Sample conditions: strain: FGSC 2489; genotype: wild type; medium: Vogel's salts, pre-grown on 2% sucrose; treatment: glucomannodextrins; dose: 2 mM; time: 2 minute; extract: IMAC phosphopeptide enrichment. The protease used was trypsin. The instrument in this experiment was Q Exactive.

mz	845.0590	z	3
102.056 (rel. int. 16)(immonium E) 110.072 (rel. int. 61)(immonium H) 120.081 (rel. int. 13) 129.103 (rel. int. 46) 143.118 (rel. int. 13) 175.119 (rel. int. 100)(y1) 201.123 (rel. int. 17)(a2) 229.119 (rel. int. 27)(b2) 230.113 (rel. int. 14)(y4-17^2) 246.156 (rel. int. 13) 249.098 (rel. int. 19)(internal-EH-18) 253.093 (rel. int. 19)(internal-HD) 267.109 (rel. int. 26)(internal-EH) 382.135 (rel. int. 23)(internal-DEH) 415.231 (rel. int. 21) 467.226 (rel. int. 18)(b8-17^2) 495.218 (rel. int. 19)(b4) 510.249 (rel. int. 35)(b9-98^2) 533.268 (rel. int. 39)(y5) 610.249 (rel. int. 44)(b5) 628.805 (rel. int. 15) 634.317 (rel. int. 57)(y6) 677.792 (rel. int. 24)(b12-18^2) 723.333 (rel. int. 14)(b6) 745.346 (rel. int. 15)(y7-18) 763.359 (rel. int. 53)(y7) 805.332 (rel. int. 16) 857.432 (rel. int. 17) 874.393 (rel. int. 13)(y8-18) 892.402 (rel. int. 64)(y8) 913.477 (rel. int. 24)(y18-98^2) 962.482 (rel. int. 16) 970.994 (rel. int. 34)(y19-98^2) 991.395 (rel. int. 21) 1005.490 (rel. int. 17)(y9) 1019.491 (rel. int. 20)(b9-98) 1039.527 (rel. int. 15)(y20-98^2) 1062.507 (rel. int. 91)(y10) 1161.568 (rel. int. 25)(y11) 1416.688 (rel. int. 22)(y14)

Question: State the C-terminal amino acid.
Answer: The residue is arginine (R).

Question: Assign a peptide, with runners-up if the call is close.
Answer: IDEHDIARS[+79.9663]PGTVGLEETGSVDR, probability 98%

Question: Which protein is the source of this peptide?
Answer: Trehalose-phosphatase (NCU05041, Q7RX47), residues 71 to 93.

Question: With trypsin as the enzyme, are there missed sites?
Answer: After R8; 1 in total.

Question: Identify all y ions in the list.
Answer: y1, y5, y6, y7, y8, y9, y10, y11 and y14.

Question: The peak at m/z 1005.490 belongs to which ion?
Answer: The peak at m/z 1005.490 is y9: the last 9 residues (LEETGSVDR), charge 1+.